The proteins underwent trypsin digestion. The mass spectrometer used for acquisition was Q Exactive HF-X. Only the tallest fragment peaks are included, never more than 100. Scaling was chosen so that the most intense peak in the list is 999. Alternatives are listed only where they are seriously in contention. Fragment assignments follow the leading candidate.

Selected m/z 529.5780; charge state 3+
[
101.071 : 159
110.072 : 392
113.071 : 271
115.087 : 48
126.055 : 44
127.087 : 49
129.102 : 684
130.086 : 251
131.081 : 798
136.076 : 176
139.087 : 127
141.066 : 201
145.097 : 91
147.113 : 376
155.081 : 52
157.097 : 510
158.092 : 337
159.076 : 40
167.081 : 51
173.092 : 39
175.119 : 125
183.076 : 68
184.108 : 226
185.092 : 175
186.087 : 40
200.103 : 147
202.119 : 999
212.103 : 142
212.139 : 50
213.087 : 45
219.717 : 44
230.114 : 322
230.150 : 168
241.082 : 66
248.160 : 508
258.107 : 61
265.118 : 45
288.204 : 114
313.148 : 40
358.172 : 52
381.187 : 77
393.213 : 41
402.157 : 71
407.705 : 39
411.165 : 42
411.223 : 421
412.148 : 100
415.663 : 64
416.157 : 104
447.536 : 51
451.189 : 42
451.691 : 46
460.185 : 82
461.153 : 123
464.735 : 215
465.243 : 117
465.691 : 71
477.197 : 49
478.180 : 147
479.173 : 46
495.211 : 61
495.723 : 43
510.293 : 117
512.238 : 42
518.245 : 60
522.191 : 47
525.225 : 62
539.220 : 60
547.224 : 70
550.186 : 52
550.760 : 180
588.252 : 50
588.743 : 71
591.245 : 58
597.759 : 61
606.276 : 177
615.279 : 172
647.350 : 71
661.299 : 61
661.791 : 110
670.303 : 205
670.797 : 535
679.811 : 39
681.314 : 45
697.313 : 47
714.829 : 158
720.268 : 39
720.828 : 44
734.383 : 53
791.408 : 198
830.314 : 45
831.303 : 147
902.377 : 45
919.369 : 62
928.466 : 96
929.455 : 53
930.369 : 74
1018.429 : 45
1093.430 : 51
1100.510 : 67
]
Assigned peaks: 101.071 is immonium Q | 110.072 is immonium H | 129.102 is y1-H2O | 130.086 is y1-NH3 | 131.081 is a1 | 136.076 is immonium Y | 147.113 is y1 | 159.076 is b1 | 200.103 is int AQ | 202.119 is a2 | 212.103 is b2-H2O | 230.114 is b2 | 230.150 is y2-H2O | 248.160 is y2 | 258.107 is int QE | 265.118 is int YT | 358.172 is b3 | 381.187 is int GSHV | 393.213 is y3-H2O | 411.223 is y3 | 464.735 is y8^2 | 510.293 is y4 | 539.220 is b10^2 | 550.760 is y10^2 | 606.276 is y11-H2O^2 | 615.279 is y11^2 | 647.350 is y5 | 670.303 is y12-H2O^2 | 670.797 is y12-NH3^2 | 714.829 is y13^2 | 734.383 is y6 | 791.408 is y7 | 928.466 is y8 | 1100.510 is y10
Best hit: [Carbamidomethyl]-TAQEGDHGSHVYTK
Confidence in the match: 0.85
Could also be: none found
Modified residues: carbamidomethylation on the N-terminus
Formula: C66H99N21O25
Calculated mass: 1585.7121 Da
Error: +0.0 ppm
Bonds covered: 12 of 13
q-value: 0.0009
Stretches of unproven order: G5-D6